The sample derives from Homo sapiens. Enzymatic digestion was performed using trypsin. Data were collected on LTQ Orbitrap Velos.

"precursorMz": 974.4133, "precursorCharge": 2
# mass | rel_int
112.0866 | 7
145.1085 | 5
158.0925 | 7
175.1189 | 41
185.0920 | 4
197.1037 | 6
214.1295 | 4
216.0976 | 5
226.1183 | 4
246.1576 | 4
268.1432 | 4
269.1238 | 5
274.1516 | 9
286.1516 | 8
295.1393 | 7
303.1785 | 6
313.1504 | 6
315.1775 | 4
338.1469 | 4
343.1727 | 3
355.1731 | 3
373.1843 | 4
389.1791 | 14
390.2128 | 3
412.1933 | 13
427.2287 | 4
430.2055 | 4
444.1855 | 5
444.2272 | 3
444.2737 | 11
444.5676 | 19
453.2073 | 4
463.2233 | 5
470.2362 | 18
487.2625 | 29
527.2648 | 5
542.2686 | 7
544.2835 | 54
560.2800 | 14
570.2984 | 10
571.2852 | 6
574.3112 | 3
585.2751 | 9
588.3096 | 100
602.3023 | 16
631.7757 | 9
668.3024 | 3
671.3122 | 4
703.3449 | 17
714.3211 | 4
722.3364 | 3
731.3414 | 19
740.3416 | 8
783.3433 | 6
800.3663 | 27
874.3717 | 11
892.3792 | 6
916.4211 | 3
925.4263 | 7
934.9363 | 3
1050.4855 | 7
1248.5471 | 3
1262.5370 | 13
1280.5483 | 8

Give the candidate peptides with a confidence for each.
1. [iTRAQ4plex]-EDGRES[Phospho]PSYDTPSQR | 98%

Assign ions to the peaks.
112.0866 -> R-NH3 immonium, 145.1085 -> intact tag, 158.0925 -> y1-NH3, 175.1189 -> y1, 185.0920 -> PS internal, 214.1295 -> GR internal, 216.0976 -> SQ internal, 246.1576 -> a1, 274.1516 -> b1, 286.1516 -> y2-NH3, 295.1393 -> PSQ-H2O internal, 303.1785 -> y2, 313.1504 -> PSQ internal, 343.1727 -> GRE internal, 373.1843 -> y3-NH3, 389.1791 -> b2, 390.2128 -> y3, 470.2362 -> y4-NH3, 487.2625 -> y4, 570.2984 -> y5-H2O, 571.2852 -> y5-NH3, 574.3112 -> a4, 585.2751 -> b4-NH3, 588.3096 -> y5, 602.3023 -> b4, 631.7757 -> b10-H3PO4 2+, 703.3449 -> a5, 714.3211 -> b5-NH3, 731.3414 -> b5, 800.3663 -> b6-H3PO4, 925.4263 -> precursor-H3PO4 2+, 1050.4855 -> y9, 1248.5471 -> y11-H3PO4, 1262.5370 -> b10-H3PO4

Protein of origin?
Sodium bicarbonate cotransporter 3 (SLC4A7, Q9Y6M7), residues 79 to 93.

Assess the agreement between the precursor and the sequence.
Theoretical m/z = 974.4137, thus error = -0.4 ppm.